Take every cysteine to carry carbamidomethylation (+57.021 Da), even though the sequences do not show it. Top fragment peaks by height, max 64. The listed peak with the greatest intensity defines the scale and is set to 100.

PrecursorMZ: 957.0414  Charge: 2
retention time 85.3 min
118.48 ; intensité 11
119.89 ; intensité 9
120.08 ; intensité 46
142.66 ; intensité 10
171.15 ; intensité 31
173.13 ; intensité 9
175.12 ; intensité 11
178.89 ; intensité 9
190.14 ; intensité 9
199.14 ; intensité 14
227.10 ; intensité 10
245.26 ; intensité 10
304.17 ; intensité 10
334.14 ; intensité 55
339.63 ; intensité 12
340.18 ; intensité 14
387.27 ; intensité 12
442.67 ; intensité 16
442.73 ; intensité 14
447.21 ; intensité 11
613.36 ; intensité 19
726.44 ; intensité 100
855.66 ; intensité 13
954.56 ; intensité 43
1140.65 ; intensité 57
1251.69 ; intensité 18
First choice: VVFGEIQSVLDLPELVR 90%
Modified residues: none | Molecular formula: C88H145N21O26 | Monoisotopic mass: 1912.0670 Da | Backbone bonds with an ion: 7 of 16 | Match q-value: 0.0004 | Protein match: ABC transporter ATP-binding protein (HMPREF9195_02167, A0AA87NNT2) | Precursor neutral mass: 1912.068 Da | Residues the ladder does not order: F3-Q7, S8-V9, L10-D11, P13-E14, L15-V16
Marked peaks: 175.12: y_1 | 387.27: y_3 | 613.36: y_5 | 726.44: y_6 | 954.56: y_8 | 1140.65: y_10 | 199.14: b_2 | 1251.69: y_11-NH3 | 171.15: a_2 | 227.10: int(PE) | 304.17: int(VFG) | 334.14: int(FGE) | 120.08: imm F

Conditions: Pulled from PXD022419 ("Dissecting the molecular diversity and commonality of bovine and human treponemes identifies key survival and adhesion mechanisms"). The peptides come from proteins digested with trypsin. Spectra were acquired on Q Exactive.